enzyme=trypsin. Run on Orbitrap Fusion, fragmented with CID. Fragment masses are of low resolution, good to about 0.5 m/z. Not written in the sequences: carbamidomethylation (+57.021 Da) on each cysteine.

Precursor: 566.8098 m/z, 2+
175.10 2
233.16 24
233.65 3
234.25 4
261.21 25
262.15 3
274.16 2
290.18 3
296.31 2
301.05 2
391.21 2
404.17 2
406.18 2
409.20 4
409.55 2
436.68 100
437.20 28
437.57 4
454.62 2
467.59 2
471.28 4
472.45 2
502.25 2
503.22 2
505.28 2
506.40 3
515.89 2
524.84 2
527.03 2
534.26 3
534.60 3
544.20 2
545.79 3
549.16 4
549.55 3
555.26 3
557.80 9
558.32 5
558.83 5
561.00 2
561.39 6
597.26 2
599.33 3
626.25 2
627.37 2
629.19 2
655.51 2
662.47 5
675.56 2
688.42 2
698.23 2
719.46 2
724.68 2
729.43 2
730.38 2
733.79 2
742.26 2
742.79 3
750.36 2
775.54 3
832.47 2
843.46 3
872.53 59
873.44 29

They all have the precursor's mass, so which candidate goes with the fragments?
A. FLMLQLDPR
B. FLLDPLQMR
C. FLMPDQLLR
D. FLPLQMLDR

Select D (FLPLQMLDR). How many b and y ions does each candidate match? 5 for A, 5 for B, 4 for C and 12 for D.

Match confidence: 99%
Identified fragments: 290.18 = y2, 534.26 = y4, 662.47 = y5, 775.54 = y6, 872.53 = y7, 436.68 = y7^2+, 261.21 = b2, 471.28 = b4, 599.33 = b5, 843.46 = b7, 233.16 = a2, 557.80 = precursor-H2O^2+, 873.44 = y7 iso1